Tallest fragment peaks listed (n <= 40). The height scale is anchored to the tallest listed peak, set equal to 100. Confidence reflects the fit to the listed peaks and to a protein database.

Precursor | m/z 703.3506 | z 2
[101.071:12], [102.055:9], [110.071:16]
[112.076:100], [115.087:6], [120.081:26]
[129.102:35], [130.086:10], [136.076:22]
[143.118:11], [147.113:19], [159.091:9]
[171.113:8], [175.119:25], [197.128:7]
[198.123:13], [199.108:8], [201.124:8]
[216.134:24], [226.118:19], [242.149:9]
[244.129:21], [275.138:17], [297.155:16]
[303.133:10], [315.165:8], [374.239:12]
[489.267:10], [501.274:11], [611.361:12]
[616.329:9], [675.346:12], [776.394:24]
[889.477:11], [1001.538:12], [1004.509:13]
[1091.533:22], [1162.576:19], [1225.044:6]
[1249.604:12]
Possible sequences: {"K[+27.9949]SASDLTWDNLK": "very likely, 90%"}
Mods: formylation on K1
Calculated monoisotopic mass: 1404.6885 Da
Matched intensity: 45%
Cleavages seen: 10 of 11
Protein match: Serotransferrin (TF, P02787)
Taxon: Homo sapiens
Order taken from the database: N10-L11
Peak annotations:
* 147.113 = y(1)
* 374.239 = y(3)
* 489.267 = y(4)
* 675.346 = y(5)
* 776.394 = y(6)
* 889.477 = y(7)
* 1004.509 = y(8)
* 1091.533 = y(9)
* 1162.576 = y(10)
* 1249.604 = y(11)
* 244.129 = b(2)
* 315.165 = b(3)
* 130.086 = y(1)-NH3
* 226.118 = b(2)-H2O
* 297.155 = b(3)-H2O
* 129.102 = a(1)
* 216.134 = a(2)
* 159.091 = W immonium

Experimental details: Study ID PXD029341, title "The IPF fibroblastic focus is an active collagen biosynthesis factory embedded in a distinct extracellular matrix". The sample was sourced from Homo sapiens. The sample: material: lung tissue, laser capture microdissected; clinical group: non-fibrotic control. Digest: trypsin. Fragmentation was carried out by HCD, with Q Exactive HF as the instrument.